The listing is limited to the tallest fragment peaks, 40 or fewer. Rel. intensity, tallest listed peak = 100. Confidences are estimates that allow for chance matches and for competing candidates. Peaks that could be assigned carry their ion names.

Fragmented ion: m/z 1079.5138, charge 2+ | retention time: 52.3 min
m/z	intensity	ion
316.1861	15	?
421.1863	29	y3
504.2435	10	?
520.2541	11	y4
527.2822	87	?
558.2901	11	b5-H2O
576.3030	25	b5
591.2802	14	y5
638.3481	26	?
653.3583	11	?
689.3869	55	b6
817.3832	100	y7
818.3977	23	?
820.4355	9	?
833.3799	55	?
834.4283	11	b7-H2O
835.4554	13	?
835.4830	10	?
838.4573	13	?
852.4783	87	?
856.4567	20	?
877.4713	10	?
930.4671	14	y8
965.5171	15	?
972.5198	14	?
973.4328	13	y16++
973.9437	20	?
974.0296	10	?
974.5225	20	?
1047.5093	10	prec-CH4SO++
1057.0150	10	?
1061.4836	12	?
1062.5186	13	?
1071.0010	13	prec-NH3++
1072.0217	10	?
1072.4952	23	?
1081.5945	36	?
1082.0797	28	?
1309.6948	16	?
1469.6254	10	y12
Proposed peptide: LVFSEIYM[+15.9949]NDLPEAVMDR (90%)
Precursor error: +0.4 ppm | Cleavages seen: 8 of 17 | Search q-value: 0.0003 | Neutral mass: 2157.013 Da | Residues the ladder does not order: L1-V2, F3-E5, Y7-D10, P12-E13, M16-R18

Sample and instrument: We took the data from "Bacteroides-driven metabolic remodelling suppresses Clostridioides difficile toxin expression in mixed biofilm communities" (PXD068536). The sample originates from Phocaeicola dorei CL02T00C15. The sample: strain: CL02T00C15; medium: SAB+ broth. The digest was prepared with trypsin. The instrument used was timsTOF Pro.